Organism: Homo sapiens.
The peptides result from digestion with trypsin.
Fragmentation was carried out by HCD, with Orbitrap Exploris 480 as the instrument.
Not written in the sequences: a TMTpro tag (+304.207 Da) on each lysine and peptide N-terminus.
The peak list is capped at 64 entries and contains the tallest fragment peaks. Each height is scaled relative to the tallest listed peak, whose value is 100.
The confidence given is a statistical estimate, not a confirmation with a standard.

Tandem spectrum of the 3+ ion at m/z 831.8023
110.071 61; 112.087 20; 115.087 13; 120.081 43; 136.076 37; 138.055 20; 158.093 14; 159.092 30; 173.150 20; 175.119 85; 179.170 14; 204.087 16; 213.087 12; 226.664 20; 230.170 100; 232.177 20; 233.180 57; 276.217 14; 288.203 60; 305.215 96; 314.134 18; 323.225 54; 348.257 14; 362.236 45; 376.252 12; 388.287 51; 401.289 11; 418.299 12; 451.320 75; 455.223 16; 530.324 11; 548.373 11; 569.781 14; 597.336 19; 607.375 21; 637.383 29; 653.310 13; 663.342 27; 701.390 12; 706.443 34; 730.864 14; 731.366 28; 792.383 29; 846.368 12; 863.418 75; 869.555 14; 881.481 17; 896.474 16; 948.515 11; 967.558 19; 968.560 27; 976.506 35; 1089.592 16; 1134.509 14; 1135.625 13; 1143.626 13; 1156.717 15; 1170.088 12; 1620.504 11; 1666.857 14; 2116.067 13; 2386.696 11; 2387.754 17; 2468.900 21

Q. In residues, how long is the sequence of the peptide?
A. It has 14 residues.

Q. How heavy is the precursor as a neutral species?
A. Taking the proton mass 1.00728 off the m/z and then multiplying by 3 gives 2492.385 Da.

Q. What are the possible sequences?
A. GWDEALLTM(+15.99)SKGEK
How sure: firm, 99%

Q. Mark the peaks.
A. {"y_1+": 451.320, "y_3+": 637.383, "y_5+": 1156.717, "b_1+": 362.236, "b_3+": 663.342, "b_4+": 792.383, "b_5+": 863.418, "b_6+": 976.506, "b_7+": 1089.592, "b_12-H2O++": 948.515, "imm. W": 159.092, "whole tag": 305.215}

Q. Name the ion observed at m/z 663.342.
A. m/z 663.342 is labelled b_3+, which refers to the first 3 residues (GWD), charge 1+.